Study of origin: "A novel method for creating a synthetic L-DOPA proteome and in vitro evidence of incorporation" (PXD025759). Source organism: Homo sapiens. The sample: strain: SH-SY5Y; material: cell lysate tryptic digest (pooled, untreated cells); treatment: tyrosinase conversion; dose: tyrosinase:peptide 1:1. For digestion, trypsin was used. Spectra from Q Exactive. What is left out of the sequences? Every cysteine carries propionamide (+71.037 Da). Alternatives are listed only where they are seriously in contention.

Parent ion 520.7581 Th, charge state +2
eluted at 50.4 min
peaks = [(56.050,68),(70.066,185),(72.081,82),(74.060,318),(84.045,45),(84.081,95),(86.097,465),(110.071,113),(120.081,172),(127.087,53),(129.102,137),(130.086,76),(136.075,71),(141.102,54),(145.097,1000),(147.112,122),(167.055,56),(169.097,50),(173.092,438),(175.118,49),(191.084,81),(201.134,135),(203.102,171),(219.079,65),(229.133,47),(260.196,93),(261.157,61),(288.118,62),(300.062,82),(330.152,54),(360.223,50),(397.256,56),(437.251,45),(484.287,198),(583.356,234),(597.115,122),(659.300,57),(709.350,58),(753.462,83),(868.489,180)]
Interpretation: M(ox)ALYADVGGK [85%]
Chemical formula: C45H73N11O15S
Calculated mass: 1039.5008 Da
Mass error: +0.8 ppm
Matched intensity: 24%
Cleavages seen: 5 of 9
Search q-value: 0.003
Protein match: Translocon-associated protein subunit delta (SSR4, P51571)
Residues: 64-73
Organism: Homo sapiens
Peak annotations:
mz,ion
72.081,Imm-V
84.081,Imm-K-NH3
86.097,Imm-L/I
129.102,y1-H2O
130.086,y1-NH3
136.075,Imm-Y
147.112,y1
191.084,a2
219.079,b2
261.157,y3
360.223,y4
709.350,y7